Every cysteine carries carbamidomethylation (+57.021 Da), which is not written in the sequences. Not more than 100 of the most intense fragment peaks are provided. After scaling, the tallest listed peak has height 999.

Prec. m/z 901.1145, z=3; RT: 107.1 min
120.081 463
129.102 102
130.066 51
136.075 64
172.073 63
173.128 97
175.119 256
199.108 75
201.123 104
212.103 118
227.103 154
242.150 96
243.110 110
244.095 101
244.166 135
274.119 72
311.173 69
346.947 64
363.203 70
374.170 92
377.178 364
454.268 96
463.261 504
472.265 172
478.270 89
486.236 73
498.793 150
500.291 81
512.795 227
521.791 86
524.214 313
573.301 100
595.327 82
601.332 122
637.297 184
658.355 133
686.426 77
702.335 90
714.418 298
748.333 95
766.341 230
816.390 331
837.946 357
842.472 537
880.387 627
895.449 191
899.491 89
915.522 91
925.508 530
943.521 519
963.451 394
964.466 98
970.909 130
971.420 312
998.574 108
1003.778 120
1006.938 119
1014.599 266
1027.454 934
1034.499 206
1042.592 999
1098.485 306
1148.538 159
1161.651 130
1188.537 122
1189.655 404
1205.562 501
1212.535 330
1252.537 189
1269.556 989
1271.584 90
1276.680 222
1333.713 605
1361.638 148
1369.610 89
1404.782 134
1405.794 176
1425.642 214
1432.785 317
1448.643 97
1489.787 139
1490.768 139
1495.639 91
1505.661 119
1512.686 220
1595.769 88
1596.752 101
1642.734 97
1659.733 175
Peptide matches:
#1 TRLETLQTVFSGVGNAFNELM(+15.99)SDR | very strong, 99%
Modified residues: oxidation on M21
Monoisotopic mass: 2700.3177 Da
Share of listed intensity explained: 79%
Bonds covered: 18 of 23
Source protein: ATPase, AAA family protein (TGME49_234420, A0A125YNK2)
Position in protein: 218-241
Taxon: Toxoplasma gondii
Labelled peaks: 175.119 = y1+ +R; 377.178 = y3+ +SD; 524.214 = y4+ +M(+15.99); 637.297 = y5+ +L; 766.341 = y6+ +E; 880.387 = y7+ +N; 1027.454 = y8+ +F; 1098.485 = y9+ +A; 1212.535 = y10+ +N; 1269.556 = y11+ +G; 1425.642 = y13+ +GV; 1512.686 = y14+ +S; 1659.733 = y15+ +F; 601.332 = b5+; 714.418 = b6+ +L; 842.472 = b7+ +Q; 943.521 = b8+ +T; 472.265 = b8++; 1042.592 = b9+ +V; 1189.655 = b10+ +F; 595.327 = b10++; 1276.680 = b11+ +S; 1333.713 = b12+ +G; 1432.785 = b13+ +V; 1489.787 = b14+ +G; 837.946 = b16++ +NA; 573.301 = y5-CH4SO+; 748.333 = y6-H2O+; 816.390 = y7-CH4SO+; 963.451 = y8-CH4SO+; 1148.538 = y10-CH4SO+; 1205.562 = y11-CH4SO+; 1252.537 = y11-NH3+; 1361.638 = y13-CH4SO+; 1495.639 = y14-NH3+; 1642.734 = y15-NH3+; 925.508 = b8-H2O+; 463.261 = b8-H2O++; 512.795 = b9-H2O++; 658.355 = b12-H2O++; 915.522 = a8+; 1014.599 = a9+; 1404.782 = a13+; 895.449 = prec-NH3+++; 172.073 = GN internal; 173.128 = TV-CO internal; 201.123 = TV internal; 242.150 = LQ internal; 243.110 = GNA internal; 244.095 = NE internal; 120.081 = imm(F); 1405.794 = a13+ isotope

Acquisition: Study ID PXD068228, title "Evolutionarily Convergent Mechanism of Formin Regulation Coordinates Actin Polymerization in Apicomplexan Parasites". The sample was sourced from Toxoplasma gondii ME49. Recorded for this sample: strain: ME49; extract: in-gel tryptic digest. The sample was digested using trypsin. These spectra were measured on Orbitrap Eclipse.